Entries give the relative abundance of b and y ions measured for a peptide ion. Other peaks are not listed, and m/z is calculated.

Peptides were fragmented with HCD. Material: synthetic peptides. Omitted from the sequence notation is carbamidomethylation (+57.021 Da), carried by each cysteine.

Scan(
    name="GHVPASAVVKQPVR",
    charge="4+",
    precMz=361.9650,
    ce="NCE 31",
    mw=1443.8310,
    mz_array=[825.531, 726.462, 627.394, 620.315, 549.278, 499.299, 492.303, 462.246, 448.787, 413.269, 391.209, 371.240, 363.735, 314.200, 294.156, 274.187, 195.088, 186.124, 175.119],
    intensity_array=[5.20, 34.18, 71.58, 10.78, 7.99, 72.71, 8.00, 27.29, 16.24, 16.74, 21.50, 94.29, 19.76, 28.83, 100.00, 8.28, 68.31, 12.98, 58.20],
    ann=["y7", "y6", "y5", "b7", "b6", "y4", "y9++", "b5", "y8++", "y7++", "b4", "y3", "y6++", "y5++", "b3", "y2", "b2", "y3++", "y1"]
)

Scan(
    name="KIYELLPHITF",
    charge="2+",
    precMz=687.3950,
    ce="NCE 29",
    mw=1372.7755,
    mz_array=[1245.688, 1132.604, 1107.656, 994.572, 969.540, 857.513, 840.498, 760.460, 727.414, 647.376, 623.348, 614.330, 604.856, 566.805, 554.332, 534.292, 517.277, 497.790, 429.260, 405.250, 380.734, 380.218, 267.134, 242.186, 166.086],
    intensity_array=[2.77, 15.94, 5.68, 12.25, 3.77, 6.15, 4.72, 23.10, 9.38, 8.65, 0.15, 43.82, 36.50, 0.76, 36.01, 4.35, 6.41, 100.00, 1.03, 4.52, 0.72, 3.86, 19.13, 12.89, 3.62],
    ann=["y10", "y9", "b9", "b8", "y8", "b7", "y7", "b6", "y6", "b5", "y10++", "y5", "b10++", "y9++", "b9++", "b4", "y4", "b8++", "b7++", "b3", "b6++", "y3", "y2", "b2", "y1"]
)

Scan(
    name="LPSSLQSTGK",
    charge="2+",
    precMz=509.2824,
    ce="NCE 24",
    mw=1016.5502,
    mz_array=[904.473, 871.452, 814.430, 807.421, 720.389, 713.383, 633.357, 626.351, 520.273, 498.292, 452.740, 404.214, 392.214, 385.208, 317.182, 305.182, 298.176, 211.144, 204.134, 147.113],
    intensity_array=[12.70, 0.50, 0.24, 27.05, 5.54, 0.28, 3.23, 1.03, 4.06, 0.86, 100.00, 2.33, 2.59, 1.22, 0.17, 0.83, 1.68, 9.23, 1.46, 0.89],
    ann=["y9", "b9", "b8", "y8", "y7", "b7", "y6", "b6", "y5", "b5", "y9++", "y8++", "y4", "b4", "y6++", "y3", "b3", "b2", "y2", "y1"]
)

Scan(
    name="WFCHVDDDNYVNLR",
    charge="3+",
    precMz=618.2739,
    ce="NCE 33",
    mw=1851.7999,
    mz_array=[1359.629, 1352.500, 1222.570, 1189.437, 1123.501, 1075.394, 1008.474, 960.367, 893.448, 845.340, 833.868, 778.421, 760.333, 730.313, 680.318, 676.754, 664.378, 631.245, 595.222, 538.201, 501.314, 494.186, 402.246, 334.155, 332.692, 316.126, 288.203, 251.161, 175.119],
    intensity_array=[0.92, 1.86, 5.76, 11.85, 13.89, 8.10, 4.53, 3.26, 5.67, 2.80, 2.70, 13.94, 4.86, 5.80, 6.63, 0.87, 35.33, 5.34, 2.50, 3.71, 100.00, 2.75, 84.33, 3.89, 1.50, 0.91, 29.61, 2.05, 30.49],
    ann=["y11", "b10", "y10", "b9", "y9", "b8", "y8", "b7", "y7", "b6", "y13++", "y6", "y12++", "b5", "y11++", "b10++", "y5", "b4", "b9++", "b8++", "y4", "b3", "y3", "b2", "y5++", "b4++", "y2", "y4++", "y1"]
)

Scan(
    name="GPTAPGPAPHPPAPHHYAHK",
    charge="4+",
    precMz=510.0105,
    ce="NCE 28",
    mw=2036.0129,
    mz_array=[1154.585, 1057.533, 889.443, 855.934, 807.408, 792.390, 778.897, 730.371, 694.852, 655.331, 646.326, 628.320, 623.322, 594.638, 578.293, 577.796, 570.959, 539.277, 538.608, 529.270, 519.601, 518.272, 481.241, 463.571, 445.225, 424.219, 385.533, 355.209, 328.169, 327.166, 284.172, 256.129, 155.081, 147.113],
    intensity_array=[4.17, 2.50, 1.61, 6.71, 20.83, 6.51, 14.05, 3.11, 11.24, 2.00, 0.99, 0.62, 0.62, 9.38, 16.67, 28.17, 100.00, 4.90, 13.31, 5.04, 18.36, 2.83, 2.21, 4.55, 2.52, 4.27, 4.10, 0.98, 6.33, 9.18, 2.70, 14.45, 20.00, 3.88],
    ann=["y10", "y9", "y7", "y16++", "y15++", "y6", "y14++", "y13++", "y12++", "y5", "y11++", "y18+++", "b14++", "y17+++", "b7", "y10++", "y16+++", "b12++", "y15+++", "y9++", "y14+++", "y4", "b6", "y12+++", "y7++", "b5", "y10+++", "y3", "y5++", "b4", "y2", "b3", "b2", "y1"]
)